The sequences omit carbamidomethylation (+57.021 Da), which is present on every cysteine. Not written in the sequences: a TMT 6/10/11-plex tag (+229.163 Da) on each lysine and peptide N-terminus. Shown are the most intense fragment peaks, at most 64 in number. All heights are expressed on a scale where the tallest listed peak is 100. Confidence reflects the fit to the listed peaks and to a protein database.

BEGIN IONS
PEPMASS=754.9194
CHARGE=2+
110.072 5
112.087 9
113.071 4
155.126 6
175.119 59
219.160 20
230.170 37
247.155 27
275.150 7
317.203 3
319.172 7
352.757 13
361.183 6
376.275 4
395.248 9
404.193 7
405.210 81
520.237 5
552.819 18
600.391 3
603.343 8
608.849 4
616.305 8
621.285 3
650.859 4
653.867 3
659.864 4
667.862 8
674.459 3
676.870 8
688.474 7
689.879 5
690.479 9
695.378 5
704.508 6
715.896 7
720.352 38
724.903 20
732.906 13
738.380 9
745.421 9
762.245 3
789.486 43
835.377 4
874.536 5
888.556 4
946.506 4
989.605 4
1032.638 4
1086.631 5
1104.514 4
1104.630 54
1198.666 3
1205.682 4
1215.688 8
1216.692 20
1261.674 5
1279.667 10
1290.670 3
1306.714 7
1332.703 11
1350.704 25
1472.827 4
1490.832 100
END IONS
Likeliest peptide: SKDVTDTER (confidence 99%)
Chemical formula: C57[13C]8H111N15[15N]2O23
Share of listed intensity explained: 45%
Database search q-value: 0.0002
Marked peaks: 405.210 = y3 | 175.119 = y1 | 1104.630 = b6 | 789.486 = b3 | 720.352 = y6 | 230.170 = intact tag | 552.819 = b6++ | 112.087 = Imm-R-NH3 | 667.862 = b8++ | 603.343 = b7++ | 520.237 = y4 | 888.556 = b4 | 1205.682 = b7 | 835.377 = y7 | 989.605 = b5 | 317.203 = b1 | 621.285 = y5 | 674.459 = b2

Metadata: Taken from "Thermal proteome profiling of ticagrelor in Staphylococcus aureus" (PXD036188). The sample was obtained from Staphylococcus aureus. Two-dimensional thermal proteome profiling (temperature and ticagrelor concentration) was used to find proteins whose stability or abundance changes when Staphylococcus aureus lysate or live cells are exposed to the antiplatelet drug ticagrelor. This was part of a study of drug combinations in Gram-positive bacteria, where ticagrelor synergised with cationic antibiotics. Conditions of this sample: tmt mix: ticagrelor doses and temperatures (2D thermal proteome profiling). The peptides come from proteins digested with trypsin. Measurements were performed with Q Exactive as the instrument.